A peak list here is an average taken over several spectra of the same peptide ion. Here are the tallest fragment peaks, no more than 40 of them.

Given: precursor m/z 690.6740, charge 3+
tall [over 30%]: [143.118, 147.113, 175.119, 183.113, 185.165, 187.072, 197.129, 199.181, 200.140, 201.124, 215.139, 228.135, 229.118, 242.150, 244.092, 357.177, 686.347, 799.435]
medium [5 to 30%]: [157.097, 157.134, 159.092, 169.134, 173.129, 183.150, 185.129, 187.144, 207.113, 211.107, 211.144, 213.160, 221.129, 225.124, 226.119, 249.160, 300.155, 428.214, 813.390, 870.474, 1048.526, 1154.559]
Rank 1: HAEALSFGLNC(cam)ALGPDELR
Match probability: 0.90
Modified residues: carbamidomethylation on C11
Formula: C89H140N26O29S
Calculated monoisotopic mass: 2069.0000 Da
Share of listed intensity explained: 15%
Bonds covered: 5 of 18
Residues the ladder does not order: H1-G8, L9-C11, G14-L18
Assignments:
175.119 y1
686.347 y6
799.435 y7
813.390 b8
870.474 y8

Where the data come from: Sample source (organism): Escherichia coli. MS2 fragmentation method: HCD.